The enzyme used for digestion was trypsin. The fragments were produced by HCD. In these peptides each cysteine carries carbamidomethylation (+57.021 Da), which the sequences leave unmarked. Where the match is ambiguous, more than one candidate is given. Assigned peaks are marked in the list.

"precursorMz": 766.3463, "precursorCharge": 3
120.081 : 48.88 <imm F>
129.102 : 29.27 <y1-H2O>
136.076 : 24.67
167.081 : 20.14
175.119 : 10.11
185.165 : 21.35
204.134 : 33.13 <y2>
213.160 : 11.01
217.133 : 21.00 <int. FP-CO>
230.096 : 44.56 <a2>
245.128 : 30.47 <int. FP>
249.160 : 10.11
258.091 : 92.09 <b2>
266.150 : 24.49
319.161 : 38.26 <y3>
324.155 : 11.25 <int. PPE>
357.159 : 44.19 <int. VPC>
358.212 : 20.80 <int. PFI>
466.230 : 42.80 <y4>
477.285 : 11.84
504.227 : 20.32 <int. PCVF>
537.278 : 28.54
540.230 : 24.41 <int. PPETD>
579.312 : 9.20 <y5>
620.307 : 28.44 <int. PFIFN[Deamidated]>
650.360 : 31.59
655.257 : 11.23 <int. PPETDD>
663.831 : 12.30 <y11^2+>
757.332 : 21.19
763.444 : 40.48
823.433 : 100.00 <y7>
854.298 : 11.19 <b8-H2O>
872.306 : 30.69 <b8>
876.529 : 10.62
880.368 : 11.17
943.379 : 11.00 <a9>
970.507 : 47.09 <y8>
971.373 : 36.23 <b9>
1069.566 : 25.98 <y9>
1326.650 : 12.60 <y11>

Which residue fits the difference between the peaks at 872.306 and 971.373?
The residue mass of valine (V) is 99.068, which matches the gap of 99.067.

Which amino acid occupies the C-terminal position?
Lysine (K).

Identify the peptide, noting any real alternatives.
{"CPPETDDGVPCVFPFIFN[Deamidated]GK": 0.99}